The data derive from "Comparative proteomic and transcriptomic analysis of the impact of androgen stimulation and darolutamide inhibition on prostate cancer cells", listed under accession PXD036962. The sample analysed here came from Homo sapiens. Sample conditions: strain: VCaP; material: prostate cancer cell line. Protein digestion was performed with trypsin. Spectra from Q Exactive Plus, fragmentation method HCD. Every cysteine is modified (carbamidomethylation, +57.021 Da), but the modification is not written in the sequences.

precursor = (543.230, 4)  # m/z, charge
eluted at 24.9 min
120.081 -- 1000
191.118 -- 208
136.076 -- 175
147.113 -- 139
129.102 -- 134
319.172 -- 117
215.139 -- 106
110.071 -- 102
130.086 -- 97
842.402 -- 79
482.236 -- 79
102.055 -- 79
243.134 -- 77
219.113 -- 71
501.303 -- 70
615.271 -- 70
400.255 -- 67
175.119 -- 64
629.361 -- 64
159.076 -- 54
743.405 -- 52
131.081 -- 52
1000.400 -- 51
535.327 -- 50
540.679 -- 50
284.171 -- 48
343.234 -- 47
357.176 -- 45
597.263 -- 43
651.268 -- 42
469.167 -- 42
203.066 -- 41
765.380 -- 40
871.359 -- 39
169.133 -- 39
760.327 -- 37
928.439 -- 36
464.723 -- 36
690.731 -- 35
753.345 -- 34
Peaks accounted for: 147.11 = y1 | 343.23 = y3 | 400.26 = y4 | 501.30 = y5 | 629.36 = y7 | 743.41 = y8 | 651.27 = y18³⁺ | 219.11 = b2 | 129.10 = y1-H2O | 130.09 = y1-NH3 | 191.12 = a2 | 131.08 = int AS-CO | 159.08 = int AS | 203.07 = int SD | 102.06 = imm. E | 110.07 = imm. H | 120.08 = imm. F
Ranking:
1. FASDDEHDEHDENGATGPVK (highly likely, 90%)
Chemical formula: C89H128N26O38; Intensity explained: 62%; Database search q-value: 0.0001; From protein: Lupus La protein (SSB, P05455); Position in protein: 364-383; Taxon: Homo sapiens; Neutral mass: 2168.891 Da; Order taken from the database: F1-A2, S3-E12, G14-A15, P18-V19